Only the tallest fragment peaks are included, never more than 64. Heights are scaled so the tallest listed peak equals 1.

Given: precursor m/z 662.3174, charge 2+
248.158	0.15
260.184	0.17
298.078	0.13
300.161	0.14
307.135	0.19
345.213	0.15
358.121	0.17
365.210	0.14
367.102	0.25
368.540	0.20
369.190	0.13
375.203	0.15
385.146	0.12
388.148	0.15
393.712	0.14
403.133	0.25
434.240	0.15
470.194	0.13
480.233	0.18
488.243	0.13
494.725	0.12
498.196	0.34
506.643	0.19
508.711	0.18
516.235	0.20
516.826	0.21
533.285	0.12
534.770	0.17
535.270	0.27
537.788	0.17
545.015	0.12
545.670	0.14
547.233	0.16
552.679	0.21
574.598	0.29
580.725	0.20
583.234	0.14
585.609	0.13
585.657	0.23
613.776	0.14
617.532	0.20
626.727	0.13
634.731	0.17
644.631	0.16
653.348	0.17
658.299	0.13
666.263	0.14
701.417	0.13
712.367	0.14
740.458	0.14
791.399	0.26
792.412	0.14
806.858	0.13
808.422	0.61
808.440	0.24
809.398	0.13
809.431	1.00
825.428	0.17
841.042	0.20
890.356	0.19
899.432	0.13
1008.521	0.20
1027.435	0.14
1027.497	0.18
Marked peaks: 498.196 (b5-H2O), 791.399 (y6-NH3), 403.133 (b4), 808.440 (y6), 434.240 (y3), 248.158 (y2)
Call: C[+39.9949]ATSLFNIWTK - 0.35

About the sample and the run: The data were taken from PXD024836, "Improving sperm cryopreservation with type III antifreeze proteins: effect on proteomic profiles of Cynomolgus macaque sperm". The sample: organism: Macaca fascicularis; material: sperm. Digestion enzyme: trypsin. The data come from timsTOF Pro.